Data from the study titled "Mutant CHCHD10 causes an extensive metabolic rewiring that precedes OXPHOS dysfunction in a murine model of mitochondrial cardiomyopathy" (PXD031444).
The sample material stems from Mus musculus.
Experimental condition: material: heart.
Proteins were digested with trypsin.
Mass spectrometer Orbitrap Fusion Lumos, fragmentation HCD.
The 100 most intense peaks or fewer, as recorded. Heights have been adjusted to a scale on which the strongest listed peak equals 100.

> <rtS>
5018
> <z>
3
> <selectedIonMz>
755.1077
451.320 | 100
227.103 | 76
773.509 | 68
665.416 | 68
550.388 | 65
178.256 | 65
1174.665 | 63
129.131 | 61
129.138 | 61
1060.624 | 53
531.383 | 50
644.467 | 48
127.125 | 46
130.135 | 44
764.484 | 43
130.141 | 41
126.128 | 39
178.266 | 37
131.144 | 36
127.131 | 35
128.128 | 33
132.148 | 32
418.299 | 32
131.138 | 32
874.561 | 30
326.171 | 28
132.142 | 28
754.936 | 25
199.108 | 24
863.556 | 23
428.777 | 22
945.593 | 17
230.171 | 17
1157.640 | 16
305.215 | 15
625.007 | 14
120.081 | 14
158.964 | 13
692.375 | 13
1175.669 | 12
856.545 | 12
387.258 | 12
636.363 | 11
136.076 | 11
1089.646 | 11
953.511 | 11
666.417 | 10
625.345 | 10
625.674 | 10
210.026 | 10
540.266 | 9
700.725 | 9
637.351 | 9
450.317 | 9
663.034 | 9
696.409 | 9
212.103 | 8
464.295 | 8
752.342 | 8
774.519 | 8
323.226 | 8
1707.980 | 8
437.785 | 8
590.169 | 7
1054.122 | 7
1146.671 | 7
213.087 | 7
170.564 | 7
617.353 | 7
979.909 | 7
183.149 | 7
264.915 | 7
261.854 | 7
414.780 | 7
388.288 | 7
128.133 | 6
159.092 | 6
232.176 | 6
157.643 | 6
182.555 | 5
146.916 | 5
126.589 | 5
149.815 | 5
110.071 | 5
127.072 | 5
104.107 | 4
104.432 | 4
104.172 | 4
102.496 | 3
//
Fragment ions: 451.320 y1 | 550.388 y2 | 665.416 y3 | 764.484 y4 | 863.556 y5 | 1089.646 y7 | 418.299 b1 | 531.383 b2 | 644.467 b3 | 773.509 b4 | 874.561 b5 | 945.593 b6 | 1060.624 b7 | 1174.665 b8 | 856.545 b5-H2O | 1157.640 b8-NH3 | 1146.671 a8 | 199.108 int(PE-CO) | 212.103 int(NP) | 227.103 int(PE) | 326.171 int(PEV) | 540.266 int(PEVVD) | 305.215 intact tag | 126.128 reporter ion | 127.125 reporter ion | 127.131 reporter ion | 128.128 reporter ion | 128.133 reporter ion | 129.131 reporter ion | 129.138 reporter ion | 130.135 reporter ion | 130.141 reporter ion | 131.138 reporter ion | 131.144 reporter ion | 132.142 reporter ion | 132.148 reporter ion | 666.417 y3 13C | 774.519 b4 13C | 1175.669 b8 13C
Ranking:
1. [+304.2071]-LLLETADNPEVVDVK[+304.2071] - confident, 99%
Modifications: a TMTpro tag on the N-terminus and a TMTpro tag on K15
Molecular formula: C89[13C]14H173N19[15N]4O32
Mass error: +2.0 ppm
Matched intensity: 73%
Bond coverage: 13 of 14
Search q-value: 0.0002
Protein match: Serine/threonine-protein phosphatase 6 regulatory ankyrin repeat subunit B (Ankrd44, B2RXR6)
Protein positions: 652-666
Protein's organism: Mus musculus